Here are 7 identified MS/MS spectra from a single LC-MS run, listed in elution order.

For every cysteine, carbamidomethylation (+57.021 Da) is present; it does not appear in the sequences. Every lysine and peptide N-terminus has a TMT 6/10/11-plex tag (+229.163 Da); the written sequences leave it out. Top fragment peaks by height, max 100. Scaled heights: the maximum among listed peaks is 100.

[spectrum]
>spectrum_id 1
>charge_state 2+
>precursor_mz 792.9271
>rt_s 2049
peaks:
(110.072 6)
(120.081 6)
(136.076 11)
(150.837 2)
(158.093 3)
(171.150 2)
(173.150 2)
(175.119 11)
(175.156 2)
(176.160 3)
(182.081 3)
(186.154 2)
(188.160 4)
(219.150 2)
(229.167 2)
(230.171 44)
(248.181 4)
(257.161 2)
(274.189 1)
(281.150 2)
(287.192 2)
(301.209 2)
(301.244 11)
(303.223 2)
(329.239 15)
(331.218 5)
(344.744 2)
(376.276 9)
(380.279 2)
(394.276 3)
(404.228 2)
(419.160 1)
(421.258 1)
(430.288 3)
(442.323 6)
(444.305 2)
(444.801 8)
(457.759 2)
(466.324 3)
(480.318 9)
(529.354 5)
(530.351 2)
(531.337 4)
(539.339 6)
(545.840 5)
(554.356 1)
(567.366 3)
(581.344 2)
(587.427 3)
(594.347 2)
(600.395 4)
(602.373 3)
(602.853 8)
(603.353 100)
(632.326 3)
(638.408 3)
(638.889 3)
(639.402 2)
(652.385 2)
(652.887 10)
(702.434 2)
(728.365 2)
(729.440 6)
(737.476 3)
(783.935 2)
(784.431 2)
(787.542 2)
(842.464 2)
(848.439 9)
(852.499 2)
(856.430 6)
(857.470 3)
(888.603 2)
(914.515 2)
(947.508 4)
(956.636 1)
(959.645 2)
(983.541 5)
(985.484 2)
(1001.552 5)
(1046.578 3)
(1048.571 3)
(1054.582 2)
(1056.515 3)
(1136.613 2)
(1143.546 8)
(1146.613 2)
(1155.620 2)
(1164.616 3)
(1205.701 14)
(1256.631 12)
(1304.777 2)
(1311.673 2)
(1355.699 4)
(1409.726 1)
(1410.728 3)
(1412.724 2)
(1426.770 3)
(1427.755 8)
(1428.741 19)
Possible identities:
- VLSAEQGSYFVR 90%
Source protein: Perilipin-4 (PLIN4, Q96Q06) | Neutral mass: 1583.840 Da
Peak annotations: 175.12 y1, 274.19 y2, 421.26 y3, 728.37 y6, 856.43 y7, 985.48 y8, 1056.52 y9, 1143.55 y10, 1256.63 y11, 329.24 b1, 442.32 b2, 529.35 b3, 600.40 b4, 729.44 b5, 914.52 b7, 1001.55 b8, 1164.62 b9, 1311.67 b10, 1410.73 b11, 158.09 y1-NH3, 257.16 y2-NH3, 404.23 y3-NH3, 983.54 b8-H2O, 1146.61 b9-H2O, 301.24 a1, 1136.61 a9, 783.94 prec-H2O++, 784.43 prec-NH3++, 120.08 imm(F), 136.08 imm(Y), 230.17 whole tag

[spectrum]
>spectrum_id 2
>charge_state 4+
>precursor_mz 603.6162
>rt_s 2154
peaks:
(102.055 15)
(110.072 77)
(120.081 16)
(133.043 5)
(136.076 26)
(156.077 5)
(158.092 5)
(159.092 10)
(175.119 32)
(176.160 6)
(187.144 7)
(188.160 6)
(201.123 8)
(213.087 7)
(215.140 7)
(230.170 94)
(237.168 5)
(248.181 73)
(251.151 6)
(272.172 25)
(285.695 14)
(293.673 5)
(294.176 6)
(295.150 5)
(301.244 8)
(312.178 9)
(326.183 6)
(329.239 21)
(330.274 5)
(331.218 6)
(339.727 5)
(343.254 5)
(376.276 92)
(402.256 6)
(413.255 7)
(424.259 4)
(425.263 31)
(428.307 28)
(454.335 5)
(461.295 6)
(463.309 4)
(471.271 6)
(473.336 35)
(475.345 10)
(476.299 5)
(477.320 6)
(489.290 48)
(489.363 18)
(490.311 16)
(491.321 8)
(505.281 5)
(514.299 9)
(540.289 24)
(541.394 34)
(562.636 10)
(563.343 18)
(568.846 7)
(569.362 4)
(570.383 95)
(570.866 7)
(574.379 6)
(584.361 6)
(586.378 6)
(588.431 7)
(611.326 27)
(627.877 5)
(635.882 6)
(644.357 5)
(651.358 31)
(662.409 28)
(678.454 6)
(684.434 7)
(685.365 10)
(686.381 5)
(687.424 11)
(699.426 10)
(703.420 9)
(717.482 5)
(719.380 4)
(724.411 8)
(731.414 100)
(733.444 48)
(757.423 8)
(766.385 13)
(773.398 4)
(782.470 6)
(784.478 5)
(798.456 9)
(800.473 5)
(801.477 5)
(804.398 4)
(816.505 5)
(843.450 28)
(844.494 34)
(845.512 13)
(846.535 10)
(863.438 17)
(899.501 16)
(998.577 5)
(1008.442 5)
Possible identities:
- TASIEIVTLDKPDPPK 99%
Source protein: Titin (TTN, Q8WZ42) | Neutral mass: 2410.436 Da
Peak annotations: 376.28 y1, 237.17 y2++, 570.38 y3, 285.70 y3++, 782.47 y5, 627.88 y7++, 784.48 y10++, 331.22 b1, 402.26 b2, 489.29 b3, 731.41 b5, 844.49 b6, 584.36 b4-H2O, 461.30 a3, 703.42 a5, 816.51 a6, 586.38 int LDK, 687.42 int TLDK, 102.06 imm(E), 230.17 whole tag
Apparently also in the isolation window: VFSVAITPDHLEPR (3+), giving 175.12 y1, 272.17 y2, 514.30 y4, 563.34 b3, 651.36 y5, 662.41 b4, 733.44 b5, 766.39 y6, 846.54 b6, 863.44 y7

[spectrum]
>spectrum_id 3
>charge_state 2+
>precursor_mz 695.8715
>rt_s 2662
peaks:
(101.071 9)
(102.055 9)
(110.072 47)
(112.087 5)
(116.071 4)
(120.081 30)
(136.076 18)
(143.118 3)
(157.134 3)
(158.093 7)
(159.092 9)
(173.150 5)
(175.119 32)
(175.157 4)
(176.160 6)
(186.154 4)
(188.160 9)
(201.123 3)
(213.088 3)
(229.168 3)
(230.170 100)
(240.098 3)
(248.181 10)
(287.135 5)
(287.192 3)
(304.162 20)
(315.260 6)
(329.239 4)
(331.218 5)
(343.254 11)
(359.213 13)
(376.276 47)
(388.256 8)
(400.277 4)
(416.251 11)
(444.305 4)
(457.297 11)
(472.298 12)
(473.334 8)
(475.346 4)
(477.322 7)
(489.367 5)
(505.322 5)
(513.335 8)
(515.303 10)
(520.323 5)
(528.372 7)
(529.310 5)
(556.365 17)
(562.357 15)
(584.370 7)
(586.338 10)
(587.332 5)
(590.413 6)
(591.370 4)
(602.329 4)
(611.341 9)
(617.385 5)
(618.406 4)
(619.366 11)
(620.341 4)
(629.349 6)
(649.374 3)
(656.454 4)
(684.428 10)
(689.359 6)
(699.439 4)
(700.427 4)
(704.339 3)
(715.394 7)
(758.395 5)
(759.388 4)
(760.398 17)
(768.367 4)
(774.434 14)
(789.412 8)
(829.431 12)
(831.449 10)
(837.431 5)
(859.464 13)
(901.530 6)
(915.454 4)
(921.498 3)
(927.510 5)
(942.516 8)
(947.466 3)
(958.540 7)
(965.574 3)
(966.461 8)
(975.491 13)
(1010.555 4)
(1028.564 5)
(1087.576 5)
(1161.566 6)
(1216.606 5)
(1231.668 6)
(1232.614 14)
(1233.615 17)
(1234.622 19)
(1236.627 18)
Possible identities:
- WWSAVVEER 99%
Source protein: Protein 4.2 (EPB42, P16452) | Neutral mass: 1389.728 Da
Peak annotations: 175.12 y1, 304.16 y2, 789.41 y7, 975.49 y8, 416.25 b1, 602.33 b2, 689.36 b3, 760.40 b4, 859.46 b5, 958.54 b6, 1087.58 b7, 1216.61 b8, 158.09 y1-NH3, 287.14 y2-NH3, 388.26 a1, 102.06 imm(E), 112.09 imm(R-NH3), 159.09 imm(W), 230.17 whole tag

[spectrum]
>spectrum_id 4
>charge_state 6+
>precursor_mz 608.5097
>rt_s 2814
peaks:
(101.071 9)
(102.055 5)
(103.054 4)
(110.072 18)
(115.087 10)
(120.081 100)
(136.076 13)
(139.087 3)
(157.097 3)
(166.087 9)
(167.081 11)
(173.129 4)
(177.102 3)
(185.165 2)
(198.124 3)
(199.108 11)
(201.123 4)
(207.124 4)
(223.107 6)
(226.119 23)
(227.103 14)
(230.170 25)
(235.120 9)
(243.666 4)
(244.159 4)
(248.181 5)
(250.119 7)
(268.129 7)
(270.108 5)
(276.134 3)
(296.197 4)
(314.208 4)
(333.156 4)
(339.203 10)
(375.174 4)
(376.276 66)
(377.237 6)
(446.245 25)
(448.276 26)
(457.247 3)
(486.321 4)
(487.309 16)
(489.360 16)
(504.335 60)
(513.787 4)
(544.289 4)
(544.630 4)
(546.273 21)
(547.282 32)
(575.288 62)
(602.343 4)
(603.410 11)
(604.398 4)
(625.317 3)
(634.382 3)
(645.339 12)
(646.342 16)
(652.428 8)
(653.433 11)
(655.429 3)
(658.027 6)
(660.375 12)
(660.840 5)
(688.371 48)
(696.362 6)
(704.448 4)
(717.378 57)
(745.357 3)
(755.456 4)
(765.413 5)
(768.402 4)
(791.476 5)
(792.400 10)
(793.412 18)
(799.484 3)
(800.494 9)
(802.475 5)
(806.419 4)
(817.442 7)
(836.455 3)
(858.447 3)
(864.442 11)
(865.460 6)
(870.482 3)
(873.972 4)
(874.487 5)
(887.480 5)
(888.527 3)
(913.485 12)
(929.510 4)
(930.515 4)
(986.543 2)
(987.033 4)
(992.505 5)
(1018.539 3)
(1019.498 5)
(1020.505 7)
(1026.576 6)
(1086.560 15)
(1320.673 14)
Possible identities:
- TDELPQLVTLPHPNLHGPEILDVPSTVQK 90%
Source protein: Fibronectin (FN1, P02751) | Neutral mass: 3645.015 Da
Peak annotations: 376.28 y1, 504.34 y2, 603.41 y3, 704.45 y4, 791.48 y5, 888.53 y6, 446.25 b2, 575.29 b3, 688.37 b4, 913.49 b6, 1026.58 b7, 486.32 y2-H2O, 487.31 y2-NH3, 244.16 y2-NH3++, 660.38 a4, 296.20 int LVT-H2O, 314.21 int LVT, 339.20 int LPQ, 696.36 int PHPNLH, 101.07 imm(Q), 102.06 imm(E), 110.07 imm(H), 230.17 whole tag

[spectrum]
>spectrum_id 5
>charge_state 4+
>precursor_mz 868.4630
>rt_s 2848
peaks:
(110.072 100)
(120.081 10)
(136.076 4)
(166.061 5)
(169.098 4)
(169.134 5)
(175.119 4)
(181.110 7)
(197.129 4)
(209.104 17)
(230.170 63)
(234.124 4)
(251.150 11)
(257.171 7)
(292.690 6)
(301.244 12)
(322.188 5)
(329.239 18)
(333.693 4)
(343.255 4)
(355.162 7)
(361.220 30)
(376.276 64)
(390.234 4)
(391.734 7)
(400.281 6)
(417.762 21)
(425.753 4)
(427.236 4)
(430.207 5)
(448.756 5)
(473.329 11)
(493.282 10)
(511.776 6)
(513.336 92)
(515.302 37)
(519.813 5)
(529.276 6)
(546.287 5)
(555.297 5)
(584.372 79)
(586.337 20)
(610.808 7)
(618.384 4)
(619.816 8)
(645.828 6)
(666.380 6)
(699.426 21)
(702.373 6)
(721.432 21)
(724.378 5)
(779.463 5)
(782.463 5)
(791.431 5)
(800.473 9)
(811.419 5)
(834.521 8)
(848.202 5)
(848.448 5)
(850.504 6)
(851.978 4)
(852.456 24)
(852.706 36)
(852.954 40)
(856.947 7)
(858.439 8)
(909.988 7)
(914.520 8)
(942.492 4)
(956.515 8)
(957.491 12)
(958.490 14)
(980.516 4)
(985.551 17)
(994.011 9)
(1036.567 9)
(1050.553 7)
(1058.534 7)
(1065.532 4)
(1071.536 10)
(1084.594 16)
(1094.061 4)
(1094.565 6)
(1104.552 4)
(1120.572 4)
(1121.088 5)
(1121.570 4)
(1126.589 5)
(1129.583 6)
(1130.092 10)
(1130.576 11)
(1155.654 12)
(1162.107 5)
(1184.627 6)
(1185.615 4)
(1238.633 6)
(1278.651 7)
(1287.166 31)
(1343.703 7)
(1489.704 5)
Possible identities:
- VADALTNAVAHVDDM[Oxidation]PNALSALSDLHAHK 99%
Source protein: Hemoglobin subunit alpha (HBA1, P69905) | Neutral mass: 3469.823 Da
Peak annotations: 376.28 y1, 513.34 y2, 257.17 y2++, 584.37 y3, 292.69 y3++, 721.43 y4, 361.22 y4++, 834.52 y5, 417.76 y5++, 1036.57 y7, 851.98 y14++, 329.24 b1, 400.28 b2, 515.30 b3, 586.34 b4, 699.43 b5, 800.47 b6, 914.52 b7, 985.55 b8, 1155.65 b10, 811.42 b14++, 782.46 b6-H2O, 301.24 a1, 852.46 prec-CH4SO++++, 181.11 int AH-CO, 209.10 int AH, 251.15 int LH, 322.19 int LHA, 110.07 imm(H), 230.17 whole tag, 852.71 prec-CH4SO++++ isotope, 852.95 prec-CH4SO++++ 2nd isotope

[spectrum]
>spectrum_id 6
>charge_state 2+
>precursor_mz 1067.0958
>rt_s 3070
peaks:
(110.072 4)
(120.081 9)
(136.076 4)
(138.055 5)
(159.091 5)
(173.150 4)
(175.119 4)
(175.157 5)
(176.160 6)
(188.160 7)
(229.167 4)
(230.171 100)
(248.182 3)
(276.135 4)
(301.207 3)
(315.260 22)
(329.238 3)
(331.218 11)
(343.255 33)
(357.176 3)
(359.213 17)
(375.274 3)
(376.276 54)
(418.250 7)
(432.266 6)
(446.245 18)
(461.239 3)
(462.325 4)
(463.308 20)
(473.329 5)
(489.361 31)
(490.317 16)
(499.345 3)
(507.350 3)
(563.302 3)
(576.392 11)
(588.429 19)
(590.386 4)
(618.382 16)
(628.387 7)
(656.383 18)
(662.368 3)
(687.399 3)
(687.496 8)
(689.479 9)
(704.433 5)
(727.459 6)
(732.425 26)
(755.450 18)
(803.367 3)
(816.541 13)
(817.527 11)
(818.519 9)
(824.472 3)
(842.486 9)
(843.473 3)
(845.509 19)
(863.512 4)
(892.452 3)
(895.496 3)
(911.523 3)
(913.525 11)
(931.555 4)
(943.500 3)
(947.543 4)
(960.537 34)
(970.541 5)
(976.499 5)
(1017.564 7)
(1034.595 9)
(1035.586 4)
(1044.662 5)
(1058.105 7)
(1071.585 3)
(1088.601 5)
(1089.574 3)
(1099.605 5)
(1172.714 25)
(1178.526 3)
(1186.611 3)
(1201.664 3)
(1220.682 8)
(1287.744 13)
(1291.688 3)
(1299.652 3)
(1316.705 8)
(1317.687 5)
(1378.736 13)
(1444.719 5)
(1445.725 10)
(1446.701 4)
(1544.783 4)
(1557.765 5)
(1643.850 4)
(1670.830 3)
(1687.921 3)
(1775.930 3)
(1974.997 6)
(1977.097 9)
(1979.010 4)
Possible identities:
- ESPLVSAWSEELISK 99%
Source protein: GDH/6PGL endoplasmic bifunctional protein (H6PD, O95479) | Neutral mass: 2132.177 Da
Peak annotations: 376.28 y1, 463.31 y2, 576.39 y3, 689.48 y4, 818.52 y5, 1034.60 y7, 1220.68 y8, 1291.69 y9, 1378.74 y10, 1687.92 y13, 359.21 b1, 446.25 b2, 656.38 b4, 755.45 b5, 842.49 b6, 913.53 b7, 1099.61 b8, 1186.61 b9, 1444.72 b11, 1017.56 y7-NH3, 824.47 b6-H2O, 895.50 b7-H2O, 331.22 a1, 418.25 a2, 628.39 a4, 727.46 a5, 1058.11 prec-H2O++, 159.09 imm(W), 230.17 whole tag

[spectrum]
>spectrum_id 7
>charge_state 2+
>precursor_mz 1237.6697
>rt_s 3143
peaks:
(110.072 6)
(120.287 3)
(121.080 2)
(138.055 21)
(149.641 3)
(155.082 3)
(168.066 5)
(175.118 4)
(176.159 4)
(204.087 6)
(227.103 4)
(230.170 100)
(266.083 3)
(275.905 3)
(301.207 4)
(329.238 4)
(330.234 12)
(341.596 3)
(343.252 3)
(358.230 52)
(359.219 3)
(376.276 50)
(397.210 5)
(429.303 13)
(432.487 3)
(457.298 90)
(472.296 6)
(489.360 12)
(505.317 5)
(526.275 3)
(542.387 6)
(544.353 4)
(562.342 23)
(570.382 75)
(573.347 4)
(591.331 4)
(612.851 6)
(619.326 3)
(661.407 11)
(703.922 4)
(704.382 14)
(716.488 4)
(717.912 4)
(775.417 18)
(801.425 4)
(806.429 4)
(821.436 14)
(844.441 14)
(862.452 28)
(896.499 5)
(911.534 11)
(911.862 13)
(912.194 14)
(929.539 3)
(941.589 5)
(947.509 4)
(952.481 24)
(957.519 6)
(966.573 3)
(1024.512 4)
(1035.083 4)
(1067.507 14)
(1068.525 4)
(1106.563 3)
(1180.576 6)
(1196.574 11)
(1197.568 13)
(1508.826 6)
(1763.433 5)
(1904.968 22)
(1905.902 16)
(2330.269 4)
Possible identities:
- QVIPGLEQSLLDMCVGEK 99%
Source protein: Peptidyl-prolyl cis-trans isomerase FKBP11 (FKBP11, Q9NYL4) | Neutral mass: 2473.325 Da
Peak annotations: 376.28 y1, 505.32 y2, 562.34 y3, 661.41 y4, 821.44 y5, 952.48 y6, 1067.51 y7, 1904.97 y15, 358.23 b1, 457.30 b2, 570.38 b3, 966.57 b7, 330.23 a1, 429.30 a2, 542.39 a3, 155.08 int PG, 397.21 int PGLE, 230.17 whole tag

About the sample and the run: The sample was obtained from Homo sapiens. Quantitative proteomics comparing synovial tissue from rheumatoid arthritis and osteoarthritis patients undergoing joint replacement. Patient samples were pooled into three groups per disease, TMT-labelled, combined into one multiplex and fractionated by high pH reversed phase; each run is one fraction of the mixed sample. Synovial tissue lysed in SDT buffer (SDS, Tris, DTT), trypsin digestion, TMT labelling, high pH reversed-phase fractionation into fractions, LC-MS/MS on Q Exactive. Recorded for this sample: run type: fraction series; material: synovial tissue; mixed groups: rheumatoid arthritis pools and osteoarthritis pools; extract: high pH reversed-phase peptide fraction. Digest: trypsin. The instrument was Q Exactive, and the fragmentation method was HCD.